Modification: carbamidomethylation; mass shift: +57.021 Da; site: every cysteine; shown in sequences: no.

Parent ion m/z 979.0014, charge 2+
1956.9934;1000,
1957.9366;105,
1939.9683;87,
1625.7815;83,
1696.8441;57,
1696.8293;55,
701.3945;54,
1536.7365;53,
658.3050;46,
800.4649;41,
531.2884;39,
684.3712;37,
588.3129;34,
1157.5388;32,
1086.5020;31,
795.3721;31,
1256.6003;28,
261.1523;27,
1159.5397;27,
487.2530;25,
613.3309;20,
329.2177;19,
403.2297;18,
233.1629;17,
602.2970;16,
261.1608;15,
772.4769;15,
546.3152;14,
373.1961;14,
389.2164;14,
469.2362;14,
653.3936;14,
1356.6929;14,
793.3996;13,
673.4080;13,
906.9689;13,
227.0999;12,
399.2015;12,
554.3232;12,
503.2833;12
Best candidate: FLAAQGLVAW(+3.99)THGNNPEK
Posterior probability: 85%
Formula: C88H133N25O26
Matched intensity: 76%
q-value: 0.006
Measured neutral mass: 1955.988 Da
Ions assigned:
1956.9934;1000 (parent),
1957.9366;105 (?),
1939.9683;87 (?),
1625.7815;83 (y15),
1696.8441;57 (y16),
1696.8293;55 (?),
701.3945;54 (b7),
1536.7365;53 (y14-H2O),
658.3050;46 (y6),
800.4649;41 (b8),
531.2884;39 (b5),
684.3712;37 (b7-NH3),
588.3129;34 (b6),
1157.5388;32 (y10),
1086.5020;31 (y9),
795.3721;31 (y7),
1256.6003;28 (y11),
261.1523;27 (?),
1159.5397;27 (?),
487.2530;25 (y4),
613.3309;20 (?),
329.2177;19 (?),
403.2297;18 (b4),
233.1629;17 (a2),
602.2970;16 (?),
261.1608;15 (b2),
772.4769;15 (?),
546.3152;14 (?),
373.1961;14 (?),
389.2164;14 (?),
469.2362;14 (y4-H2O),
653.3936;14 (?),
1356.6929;14 (b13),
793.3996;13 (?),
673.4080;13 (?),
906.9689;13 (?),
227.0999;12 (?),
399.2015;12 (?),
554.3232;12 (?),
503.2833;12 (?)

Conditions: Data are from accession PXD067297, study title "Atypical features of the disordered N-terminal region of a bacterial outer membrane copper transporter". Sample organism: Caulobacter vibrioides NA1000. Sample conditions: strain: NA1000; medium: PYE. enzyme=trypsin. The experiment used timsTOF Pro as its mass spectrometer.